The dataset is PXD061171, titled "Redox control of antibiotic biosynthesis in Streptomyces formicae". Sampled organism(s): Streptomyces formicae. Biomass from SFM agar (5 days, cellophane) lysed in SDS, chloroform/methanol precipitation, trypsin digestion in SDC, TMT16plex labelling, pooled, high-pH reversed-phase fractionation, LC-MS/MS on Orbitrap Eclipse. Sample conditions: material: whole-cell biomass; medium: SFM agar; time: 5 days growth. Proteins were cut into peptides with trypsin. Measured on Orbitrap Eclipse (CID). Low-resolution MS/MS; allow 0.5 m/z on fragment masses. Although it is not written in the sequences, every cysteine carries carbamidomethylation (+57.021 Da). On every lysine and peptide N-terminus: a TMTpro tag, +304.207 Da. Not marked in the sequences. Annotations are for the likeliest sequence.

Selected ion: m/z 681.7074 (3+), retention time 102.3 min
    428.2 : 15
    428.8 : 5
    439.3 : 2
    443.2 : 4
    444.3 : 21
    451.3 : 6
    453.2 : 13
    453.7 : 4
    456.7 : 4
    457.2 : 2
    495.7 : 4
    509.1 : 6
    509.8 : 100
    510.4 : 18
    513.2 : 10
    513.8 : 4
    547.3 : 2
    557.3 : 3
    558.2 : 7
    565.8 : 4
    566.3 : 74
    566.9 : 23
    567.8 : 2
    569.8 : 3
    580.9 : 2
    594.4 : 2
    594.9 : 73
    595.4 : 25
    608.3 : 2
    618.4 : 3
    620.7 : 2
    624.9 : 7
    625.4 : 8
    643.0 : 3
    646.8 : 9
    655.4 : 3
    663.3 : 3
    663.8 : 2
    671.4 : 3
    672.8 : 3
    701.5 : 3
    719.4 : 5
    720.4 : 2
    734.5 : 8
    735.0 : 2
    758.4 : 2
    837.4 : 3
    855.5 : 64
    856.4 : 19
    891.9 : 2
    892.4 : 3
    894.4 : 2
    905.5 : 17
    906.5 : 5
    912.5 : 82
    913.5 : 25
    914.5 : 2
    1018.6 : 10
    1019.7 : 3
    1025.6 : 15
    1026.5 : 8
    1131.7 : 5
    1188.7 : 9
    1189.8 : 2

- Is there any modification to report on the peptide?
  Nope.

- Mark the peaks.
  443.2 [y4], 558.2 [y5], 671.4 [y6], 758.4 [y7], 855.5 [y8], 428.2 [y8++], 912.5 [y9], 456.7 [y9++], 1025.6 [y10], 513.2 [y10++], 569.8 [y11++], 547.3 [b2], 618.4 [b3], 719.4 [b4], 905.5 [b5], 453.2 [b5++], 1018.6 [b6], 509.8 [b6++], 1131.7 [b7], 566.3 [b7++], 1188.7 [b8], 594.9 [b8++], 894.4 [y9-H2O], 701.5 [b4-H2O], 734.5 [b11-H2O++], 720.4 [b4 13C], 856.4 [y8 13C], 906.5 [b5 13C], 913.5 [y9 13C], 1019.7 [b6 13C], 1026.5 [y10 13C], 1189.8 [b8 13C]

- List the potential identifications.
  * EIATWILGPSLDSLHS: confident

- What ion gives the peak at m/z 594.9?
  The signal at m/z 594.9 is annotated b8++: the first 8 residues (EIATWILG), charge 2+.